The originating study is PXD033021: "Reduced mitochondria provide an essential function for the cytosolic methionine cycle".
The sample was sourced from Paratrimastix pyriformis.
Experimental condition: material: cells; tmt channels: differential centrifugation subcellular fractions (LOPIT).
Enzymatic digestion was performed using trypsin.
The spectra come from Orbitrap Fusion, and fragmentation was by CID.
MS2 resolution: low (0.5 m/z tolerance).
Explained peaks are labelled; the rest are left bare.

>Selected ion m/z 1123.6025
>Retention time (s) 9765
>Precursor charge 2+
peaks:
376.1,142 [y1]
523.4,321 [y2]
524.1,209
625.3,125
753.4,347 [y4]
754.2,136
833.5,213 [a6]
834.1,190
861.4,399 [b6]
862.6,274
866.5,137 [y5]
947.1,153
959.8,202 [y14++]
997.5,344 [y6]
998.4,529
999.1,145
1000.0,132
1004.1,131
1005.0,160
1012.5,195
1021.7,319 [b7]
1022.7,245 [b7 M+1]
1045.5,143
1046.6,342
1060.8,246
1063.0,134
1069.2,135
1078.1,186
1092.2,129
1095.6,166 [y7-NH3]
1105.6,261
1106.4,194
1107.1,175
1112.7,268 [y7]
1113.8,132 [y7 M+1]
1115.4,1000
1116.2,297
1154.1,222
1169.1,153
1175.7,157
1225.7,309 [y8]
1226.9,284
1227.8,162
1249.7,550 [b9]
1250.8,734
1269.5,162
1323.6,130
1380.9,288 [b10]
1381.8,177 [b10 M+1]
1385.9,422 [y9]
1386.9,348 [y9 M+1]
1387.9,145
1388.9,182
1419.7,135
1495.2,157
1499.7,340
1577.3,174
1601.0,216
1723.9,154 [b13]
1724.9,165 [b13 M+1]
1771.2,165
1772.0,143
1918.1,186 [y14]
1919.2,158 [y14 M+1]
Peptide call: [TMT6plex]-VFGNTLC[Carbamidomethyl]LDMLTEFK[TMT6plex] (99%)
Molecular formula: C96[13C]8H166N20[15N]2O28S2
Precursor mass error: +0.5 ppm
Matched intensity: 39%
Backbone bonds with an ion: 9 of 14
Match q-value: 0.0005
Protein: Ubiquitinconjugating enzyme subfamily protein (PAPYR_6789, A0ABQ8UK41)
Measured neutral mass: 2245.190 Da
Peptide ends: one end was not made by the enzyme
Order not fixed by the main ion series: F2-L6, T12-E13